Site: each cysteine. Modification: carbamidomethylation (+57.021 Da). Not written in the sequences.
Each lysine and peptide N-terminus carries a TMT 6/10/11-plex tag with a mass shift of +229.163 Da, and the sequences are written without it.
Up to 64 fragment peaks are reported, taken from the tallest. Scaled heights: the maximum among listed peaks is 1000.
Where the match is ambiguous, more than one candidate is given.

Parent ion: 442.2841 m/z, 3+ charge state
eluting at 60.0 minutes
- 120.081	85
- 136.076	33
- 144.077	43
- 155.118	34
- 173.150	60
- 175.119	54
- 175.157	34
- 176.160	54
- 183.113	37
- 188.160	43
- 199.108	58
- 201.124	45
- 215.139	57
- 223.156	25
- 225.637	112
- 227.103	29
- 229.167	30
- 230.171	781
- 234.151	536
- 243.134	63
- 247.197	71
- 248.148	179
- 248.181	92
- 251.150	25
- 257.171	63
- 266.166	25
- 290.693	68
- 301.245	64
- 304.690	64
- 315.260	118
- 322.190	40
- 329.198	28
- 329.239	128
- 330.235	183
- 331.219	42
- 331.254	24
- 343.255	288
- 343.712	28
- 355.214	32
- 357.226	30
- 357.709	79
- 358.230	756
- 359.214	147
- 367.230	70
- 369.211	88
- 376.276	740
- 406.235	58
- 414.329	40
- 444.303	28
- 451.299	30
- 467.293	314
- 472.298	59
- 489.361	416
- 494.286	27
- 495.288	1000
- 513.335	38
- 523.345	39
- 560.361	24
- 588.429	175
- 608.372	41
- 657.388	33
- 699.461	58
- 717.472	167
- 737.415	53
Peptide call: QHIEVLK
ID confidence: confident, 99%
Calculated mass: 1323.8280 Da; Precursor error: +1.8 ppm; Share of listed intensity explained: 63%; Bond coverage: 6 of 6; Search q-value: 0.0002; Residues whose order the peaks leave open: none
Fragment ions:
| m/z | ion |
|---|---|
| 215.139 | int IE-CO |
| 223.156 | int HI-CO |
| 230.171 | whole tag |
| 243.134 | int IE |
| 248.148 | b2²⁺ |
| 251.150 | int HI |
| 304.690 | b3²⁺ |
| 330.235 | a1 |
| 358.230 | b1 |
| 369.211 | b4²⁺ |
| 376.276 | y1 |
| 467.293 | a2 |
| 489.361 | y2 |
| 495.288 | b2 |
| 588.429 | y3 |
| 608.372 | b3 |
| 699.461 | y4-H2O |
| 717.472 | y4 |
| 737.415 | b4 |

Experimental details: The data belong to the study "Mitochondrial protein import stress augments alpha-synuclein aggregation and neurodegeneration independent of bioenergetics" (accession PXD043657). The material is from Mus musculus. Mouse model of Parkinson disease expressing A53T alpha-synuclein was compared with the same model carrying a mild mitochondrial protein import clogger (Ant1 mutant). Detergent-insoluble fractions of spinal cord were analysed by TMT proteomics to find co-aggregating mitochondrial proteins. Experimental condition: material: spinal cord, Triton X-100 insoluble fraction; extract: 0.5% Triton X-100 insoluble fraction. Proteins were subjected to digestion with trypsin. Tandem mass spectra were obtained on Orbitrap Fusion Lumos.